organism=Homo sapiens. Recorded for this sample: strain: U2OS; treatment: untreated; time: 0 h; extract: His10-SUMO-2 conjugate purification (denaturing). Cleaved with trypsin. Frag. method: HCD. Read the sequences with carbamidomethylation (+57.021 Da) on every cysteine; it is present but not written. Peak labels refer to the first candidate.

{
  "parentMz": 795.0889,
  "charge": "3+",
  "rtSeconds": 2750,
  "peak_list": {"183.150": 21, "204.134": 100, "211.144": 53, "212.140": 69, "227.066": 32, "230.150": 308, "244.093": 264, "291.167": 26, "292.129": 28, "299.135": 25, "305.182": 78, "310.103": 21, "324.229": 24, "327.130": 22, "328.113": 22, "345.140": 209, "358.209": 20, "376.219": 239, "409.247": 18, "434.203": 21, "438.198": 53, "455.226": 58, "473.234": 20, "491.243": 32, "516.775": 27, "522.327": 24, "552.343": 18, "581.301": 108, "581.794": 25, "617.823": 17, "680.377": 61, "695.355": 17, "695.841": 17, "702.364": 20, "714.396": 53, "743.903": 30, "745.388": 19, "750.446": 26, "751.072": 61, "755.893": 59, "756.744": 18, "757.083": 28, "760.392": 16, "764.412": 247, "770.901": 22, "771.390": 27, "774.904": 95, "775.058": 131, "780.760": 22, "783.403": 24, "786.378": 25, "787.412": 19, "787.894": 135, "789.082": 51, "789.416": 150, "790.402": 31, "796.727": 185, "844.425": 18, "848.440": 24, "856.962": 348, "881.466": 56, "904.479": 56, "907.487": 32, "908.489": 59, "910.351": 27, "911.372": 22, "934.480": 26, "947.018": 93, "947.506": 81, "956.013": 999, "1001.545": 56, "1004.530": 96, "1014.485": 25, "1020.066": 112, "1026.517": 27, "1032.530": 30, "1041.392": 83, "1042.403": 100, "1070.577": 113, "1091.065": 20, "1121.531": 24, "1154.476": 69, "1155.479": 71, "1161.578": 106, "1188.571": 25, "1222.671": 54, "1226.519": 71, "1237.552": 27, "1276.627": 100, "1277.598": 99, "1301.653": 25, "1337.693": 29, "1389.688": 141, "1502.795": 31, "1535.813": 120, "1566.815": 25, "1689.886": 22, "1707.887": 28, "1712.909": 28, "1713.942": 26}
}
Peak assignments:
mz,ion
204.134,y2
305.182,y3
376.219,y4
491.243,y5
904.479,y9
1032.530,y10
516.775,y10^2
1161.578,y11
581.301,y11^2
1276.627,y12
1389.688,y13
695.355,y13^2
1502.795,y14
1712.909,y16
856.962,y16^2
907.487,y17^2
956.013,y18^2
1020.066,y19^2
680.377,y19^3
1070.577,y20^2
756.744,y21^3
244.093,b2
345.140,b3
473.234,b4
881.466,b8
1222.671,b11
947.018,b17^2
1004.530,b18^2
358.209,y4-18
848.440,y16-17^2
947.506,y18-17^2
227.066,b2-17
327.130,b3-18
328.113,b3-17
455.226,b4-18
760.392,b14-17^2
789.082,prec-18^3
789.416,prec-17^3
183.150,int(PL-28)
211.144,int(PL)
212.140,int(TK-18)
230.150,int(TK)
324.229,int(PLI)
409.247,int(PTPL)
522.327,int(PTPLI)
552.343,int(PLILD)
757.083,y21^3 isotope
Best match: DQTKPTPLILDEQGRTVDATGK [99%]
Modifications: none
Elemental formula: C101H171N29O37
Explained intensity: 64%
Backbone bonds with an ion: 16 of 21
From protein: U4/U6 small nuclear ribonucleoprotein Prp3 (PRPF3, O43395)
Position in protein: 249-270
Protein's organism: Homo sapiens
Stretches of unproven order: P7-L8, G14-V17, G21-K22